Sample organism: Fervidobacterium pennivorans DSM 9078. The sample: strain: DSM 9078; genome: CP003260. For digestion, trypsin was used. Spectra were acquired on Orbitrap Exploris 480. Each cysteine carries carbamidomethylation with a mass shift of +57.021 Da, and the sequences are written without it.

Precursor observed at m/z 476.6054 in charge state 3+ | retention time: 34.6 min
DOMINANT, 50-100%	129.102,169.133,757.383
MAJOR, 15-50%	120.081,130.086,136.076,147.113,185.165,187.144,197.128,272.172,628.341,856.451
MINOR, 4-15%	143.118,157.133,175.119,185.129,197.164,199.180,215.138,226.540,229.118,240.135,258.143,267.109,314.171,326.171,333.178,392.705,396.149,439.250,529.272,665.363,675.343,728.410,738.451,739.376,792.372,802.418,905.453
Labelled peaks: 147.113: y1, 665.363: y5, 333.178: y5²⁺, 802.418: y6, 439.250: b8²⁺, 129.102: y1-H2O, 130.086: y1-NH3, 258.143: y2-NH3, 136.076: imm. Y
ID: KLAELAHNYLQK, 90%
Formula: C65H106N18O18; Mass error: +0.8 ppm; Intensity explained: 30%; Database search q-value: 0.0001; From protein: Single-stranded DNA-binding protein (Ferpe_0231, H9UA37); Organism: Fervidobacterium pennivorans